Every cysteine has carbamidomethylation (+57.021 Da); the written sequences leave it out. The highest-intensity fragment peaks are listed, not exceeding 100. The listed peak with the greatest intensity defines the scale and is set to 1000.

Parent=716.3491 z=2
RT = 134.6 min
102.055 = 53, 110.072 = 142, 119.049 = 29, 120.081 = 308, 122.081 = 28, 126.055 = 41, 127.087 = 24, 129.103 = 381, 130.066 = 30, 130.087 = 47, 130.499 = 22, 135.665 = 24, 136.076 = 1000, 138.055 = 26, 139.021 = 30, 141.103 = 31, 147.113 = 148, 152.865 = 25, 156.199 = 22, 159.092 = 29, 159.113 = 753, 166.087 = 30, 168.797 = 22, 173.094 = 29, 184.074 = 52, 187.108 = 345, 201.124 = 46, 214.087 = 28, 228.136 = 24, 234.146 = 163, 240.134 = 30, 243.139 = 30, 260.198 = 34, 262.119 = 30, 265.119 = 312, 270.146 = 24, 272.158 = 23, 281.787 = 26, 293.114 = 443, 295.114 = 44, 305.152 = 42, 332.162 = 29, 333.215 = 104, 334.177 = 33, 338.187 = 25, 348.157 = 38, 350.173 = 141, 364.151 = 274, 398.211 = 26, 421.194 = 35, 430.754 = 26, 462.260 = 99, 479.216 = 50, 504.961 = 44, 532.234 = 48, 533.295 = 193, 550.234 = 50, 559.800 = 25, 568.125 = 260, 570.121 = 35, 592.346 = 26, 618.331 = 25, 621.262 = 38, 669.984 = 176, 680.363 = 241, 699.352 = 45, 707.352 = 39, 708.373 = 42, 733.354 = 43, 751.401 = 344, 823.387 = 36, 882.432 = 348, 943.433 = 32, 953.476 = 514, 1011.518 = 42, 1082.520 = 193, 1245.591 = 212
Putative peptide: SVYEAMAFAEVSK
Confidence: 99%
Lower-ranked matches: -
Modified residues: none
Formula: C64H98N14O21S
Monoisotopic mass: 1430.6752 Da
Precursor mass error: +5.9 ppm
Protein: Sulfate transporter (SLC26A2, P50443)
Order not shown by the fragments: S1-V2, A5-M6
Annotation:
  102.06 imm E
  120.08 imm F
  129.10 y1-H2O
  130.09 y1-NH3
  136.08 imm Y
  147.11 y1
  159.11 a2
  187.11 b2
  234.15 y2
  265.12 int YE-CO
  293.11 int YE
  332.16 b3-H2O
  333.22 y3
  348.16 int FAE
  350.17 b3
  364.15 int YEA
  421.19 int AMAF
  462.26 y4
  479.22 b4
  533.30 y5
  680.36 y6
  751.40 y7
  953.48 y9
  1082.52 y10
  1245.59 y11

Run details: Species sampled: Homo sapiens. Sample details: material: glioblastoma cell line cells. Fragment ions were generated by HCD.